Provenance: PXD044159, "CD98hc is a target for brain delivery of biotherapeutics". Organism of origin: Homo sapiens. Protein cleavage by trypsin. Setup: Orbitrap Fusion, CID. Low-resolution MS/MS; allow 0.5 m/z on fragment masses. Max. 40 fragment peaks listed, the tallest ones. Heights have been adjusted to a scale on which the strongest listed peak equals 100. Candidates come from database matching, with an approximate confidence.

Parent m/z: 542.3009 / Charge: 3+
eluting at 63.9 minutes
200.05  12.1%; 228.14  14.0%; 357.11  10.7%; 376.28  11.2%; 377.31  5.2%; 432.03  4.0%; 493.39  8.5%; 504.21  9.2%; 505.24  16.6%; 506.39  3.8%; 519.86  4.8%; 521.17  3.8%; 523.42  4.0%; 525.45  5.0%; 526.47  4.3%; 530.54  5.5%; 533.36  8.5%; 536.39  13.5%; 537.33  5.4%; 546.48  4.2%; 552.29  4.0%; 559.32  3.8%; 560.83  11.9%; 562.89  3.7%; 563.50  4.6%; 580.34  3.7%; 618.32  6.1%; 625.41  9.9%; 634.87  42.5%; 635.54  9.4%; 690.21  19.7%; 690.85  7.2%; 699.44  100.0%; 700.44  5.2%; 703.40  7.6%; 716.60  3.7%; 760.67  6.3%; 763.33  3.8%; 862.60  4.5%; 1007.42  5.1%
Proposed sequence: NIEPTHAPFIEK(+229.16) (almost certain)
Modified residues: a TMT 6/10/11-plex tag on K12 | Molecular formula: C72[13C]4H118N17[15N]O21 | Matched intensity: 63% | Bond coverage: 6 of 11 | Protein match: Microtubule-actin cross-linking factor 1, isoforms 6/7 (MACF1, O94854) | Protein positions: 3075-3086 | Organism: Homo sapiens | Observed mass: 1623.881 Da
Fragment assignments:
y1 376.28
y2 505.24
y3 618.32
y5 862.60
y9^2 634.87
y10^2 699.44
b2 228.14
b3 357.11
b7 763.33
b9 1007.42
b9^2 504.21
b10^2 560.83
b11^2 625.41
a2 200.05
y2 13C 506.39